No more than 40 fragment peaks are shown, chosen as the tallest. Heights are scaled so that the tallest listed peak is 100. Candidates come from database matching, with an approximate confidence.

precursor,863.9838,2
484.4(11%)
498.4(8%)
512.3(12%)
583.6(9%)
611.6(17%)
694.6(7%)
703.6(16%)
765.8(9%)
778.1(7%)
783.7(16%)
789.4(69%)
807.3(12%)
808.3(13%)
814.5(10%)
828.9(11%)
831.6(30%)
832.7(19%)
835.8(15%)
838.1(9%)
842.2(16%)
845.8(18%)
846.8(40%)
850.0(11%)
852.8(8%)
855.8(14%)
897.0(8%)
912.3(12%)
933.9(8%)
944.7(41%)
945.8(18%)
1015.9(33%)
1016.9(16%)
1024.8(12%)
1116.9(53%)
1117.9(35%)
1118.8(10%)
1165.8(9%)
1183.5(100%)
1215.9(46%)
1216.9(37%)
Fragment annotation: y7 (703.6); y8 (831.6); y9 (944.7); y10 (1015.9); y11 (1116.9); y12 (1215.9); b6 (611.6); b8 (783.7); b10 (1024.8); b7-H2O (694.6); b12-NH3 (1165.8); a6 (583.6); y8 isotope (832.7); y9 isotope (945.8); y10 isotope (1016.9); y11 isotope (1117.9); y12 isotope (1216.9)
Top candidate: LPSDVVTAIQSAVADLK
ID confidence: 90%
Mods: none
Formula: C76H131N19O26
Monoisotopic mass: 1725.9513 Da
Explained intensity: 49%
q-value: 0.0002
Neutral mass: 1725.953 Da

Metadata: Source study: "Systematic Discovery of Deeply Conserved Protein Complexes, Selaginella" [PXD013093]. The sample analysed here came from Selaginella moellendorffii. Sample conditions: run type: fraction series; material: green tissue; extract: native protein extract, size exclusion chromatography; fraction: SEC fraction 05. Peptides were generated by digestion with trypsin. What were the spectra measured on? Orbitrap Fusion Lumos. Low-resolution MS/MS; allow 0.5 m/z on fragment masses.